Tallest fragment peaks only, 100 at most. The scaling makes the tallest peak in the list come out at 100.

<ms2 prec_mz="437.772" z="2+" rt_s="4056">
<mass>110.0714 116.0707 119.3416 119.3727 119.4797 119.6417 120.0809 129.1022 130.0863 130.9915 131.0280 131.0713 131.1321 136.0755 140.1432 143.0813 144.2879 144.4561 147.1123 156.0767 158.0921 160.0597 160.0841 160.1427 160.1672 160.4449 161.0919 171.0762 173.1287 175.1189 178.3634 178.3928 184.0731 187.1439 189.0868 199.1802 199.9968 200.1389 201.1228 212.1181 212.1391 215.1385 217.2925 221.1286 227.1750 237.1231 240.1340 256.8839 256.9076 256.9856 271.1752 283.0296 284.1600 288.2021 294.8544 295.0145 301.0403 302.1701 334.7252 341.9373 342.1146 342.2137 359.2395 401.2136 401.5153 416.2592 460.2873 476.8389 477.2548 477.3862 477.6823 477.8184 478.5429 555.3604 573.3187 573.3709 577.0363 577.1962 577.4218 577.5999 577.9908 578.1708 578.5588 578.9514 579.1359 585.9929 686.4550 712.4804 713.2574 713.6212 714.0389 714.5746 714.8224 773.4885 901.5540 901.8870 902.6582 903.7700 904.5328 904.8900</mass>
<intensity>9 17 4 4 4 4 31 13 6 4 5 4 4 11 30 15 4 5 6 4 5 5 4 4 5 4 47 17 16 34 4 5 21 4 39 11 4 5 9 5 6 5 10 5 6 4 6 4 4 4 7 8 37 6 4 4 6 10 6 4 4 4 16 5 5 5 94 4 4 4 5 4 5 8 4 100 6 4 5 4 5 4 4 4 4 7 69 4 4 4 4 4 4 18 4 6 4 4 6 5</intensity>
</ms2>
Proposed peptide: TSLLTALR - confident, 99%
Chemical formula: C38H71N11O12; Calculated monoisotopic mass: 873.5284 Da; Share of listed intensity explained: 55%; Backbone bonds with an ion: 7 of 7; From protein: Nuclear transport regulator (A0A0F7SK61); Position in protein: 88-95; Protein's organism: Phaffia rhodozyma; Order not fixed by the main ion series: none
Assignments: 158.09: y1-NH3 | 161.09: a2 | 171.08: b2-H2O | 173.13: int SL-CO | 175.12: y1 | 187.14: int LT-CO | 189.09: b2 | 199.18: int LL-CO | 201.12: int SL | 215.14: int LT | 227.18: int LL | 271.18: y2-NH3 | 284.16: b3-H2O | 288.20: y2 | 302.17: b3 | 334.73: y6-H2O^2 | 342.21: y3-NH3 | 359.24: y3 | 460.29: y4 | 555.36: y5-H2O | 573.37: y5 | 686.46: y6 | 773.49: y7

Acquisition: Sample origin: Phaffia rhodozyma. Recorded for this sample: strain: CBS 6938; material: cells; time: 12 h culture; extract: K-ε-GG ubiquitin remnant peptide enrichment. Proteins were subjected to digestion with trypsin. MS/MS on Q Exactive HF-X, fragmentation by HCD.